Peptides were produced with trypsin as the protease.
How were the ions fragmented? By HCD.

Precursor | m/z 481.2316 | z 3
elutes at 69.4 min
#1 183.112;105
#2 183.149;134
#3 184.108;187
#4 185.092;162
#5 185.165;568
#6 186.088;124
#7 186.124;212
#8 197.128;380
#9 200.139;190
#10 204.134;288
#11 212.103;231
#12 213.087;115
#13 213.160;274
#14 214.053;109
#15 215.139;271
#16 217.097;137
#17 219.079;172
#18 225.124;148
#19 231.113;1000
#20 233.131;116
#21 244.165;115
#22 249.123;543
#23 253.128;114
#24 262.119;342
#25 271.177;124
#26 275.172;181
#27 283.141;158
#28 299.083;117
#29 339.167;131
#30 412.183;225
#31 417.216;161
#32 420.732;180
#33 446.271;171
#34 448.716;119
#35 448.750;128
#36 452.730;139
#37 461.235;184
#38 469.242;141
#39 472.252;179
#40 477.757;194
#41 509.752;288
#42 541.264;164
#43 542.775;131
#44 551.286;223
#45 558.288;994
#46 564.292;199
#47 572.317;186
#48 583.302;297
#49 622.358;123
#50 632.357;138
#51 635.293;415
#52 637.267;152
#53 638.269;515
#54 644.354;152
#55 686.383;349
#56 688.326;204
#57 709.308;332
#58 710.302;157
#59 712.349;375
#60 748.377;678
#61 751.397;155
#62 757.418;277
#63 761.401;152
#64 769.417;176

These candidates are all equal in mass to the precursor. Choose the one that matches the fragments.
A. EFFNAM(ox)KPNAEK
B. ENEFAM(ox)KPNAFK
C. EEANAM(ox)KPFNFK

(A)

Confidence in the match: 0.99
Ion assignments: a2 at 249.12, y7(2+) at 417.22, y8-CH4SO(2+) at 420.73, y8(2+) at 452.73, y4 at 461.24, y9-CH4SO(2+) at 477.76, y9(2+) at 509.75, y5-NH3 at 541.26, y5 at 558.29, y6 at 686.38, y7-CH4SO at 769.42